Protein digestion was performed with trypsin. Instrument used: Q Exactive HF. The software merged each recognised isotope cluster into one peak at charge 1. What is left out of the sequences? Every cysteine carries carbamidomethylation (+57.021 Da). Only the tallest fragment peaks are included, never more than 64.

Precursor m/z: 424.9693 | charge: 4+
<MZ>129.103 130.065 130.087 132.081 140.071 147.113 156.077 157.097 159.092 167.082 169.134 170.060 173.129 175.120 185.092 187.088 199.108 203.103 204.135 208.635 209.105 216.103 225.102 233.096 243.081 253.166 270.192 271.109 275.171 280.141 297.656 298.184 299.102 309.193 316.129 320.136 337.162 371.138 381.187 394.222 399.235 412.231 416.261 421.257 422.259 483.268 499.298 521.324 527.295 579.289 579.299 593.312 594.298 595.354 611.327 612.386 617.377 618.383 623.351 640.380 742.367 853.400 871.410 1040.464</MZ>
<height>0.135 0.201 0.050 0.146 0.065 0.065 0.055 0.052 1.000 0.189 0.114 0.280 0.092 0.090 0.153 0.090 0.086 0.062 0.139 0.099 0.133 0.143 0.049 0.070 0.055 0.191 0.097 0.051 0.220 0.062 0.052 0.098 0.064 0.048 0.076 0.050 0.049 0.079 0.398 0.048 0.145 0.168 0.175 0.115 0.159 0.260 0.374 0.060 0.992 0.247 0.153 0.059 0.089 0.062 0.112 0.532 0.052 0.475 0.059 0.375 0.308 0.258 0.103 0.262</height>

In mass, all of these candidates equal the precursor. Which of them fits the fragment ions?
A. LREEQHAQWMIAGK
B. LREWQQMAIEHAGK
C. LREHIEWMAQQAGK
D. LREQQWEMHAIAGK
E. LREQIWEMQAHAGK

Pick E, LREQIWEMQAHAGK. Matched b and y ions stand at 5 for A, 6 for B, 5 for C, 6 for D and 12 for E.

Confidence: high
Ions assigned:
  147.113 y1
  204.135 y2
  275.171 y3
  412.231 y4
  483.268 y5
  611.327 y6
  742.367 y7
  871.410 y8
  270.192 b2
  399.235 b3
  527.295 b4
  640.380 b5
  129.103 y1-18
  130.087 y1-17
  394.222 y4-18
  594.298 y6-17
  297.656 y6-17^2+
  853.400 y8-18
  1040.464 y9-17
  253.166 b2-17
  623.351 b5-17
  499.298 a4
  612.386 a5
  209.105 internal AH
  280.141 internal AHA
  316.129 internal WE
  337.162 internal QAH
  159.092 imm W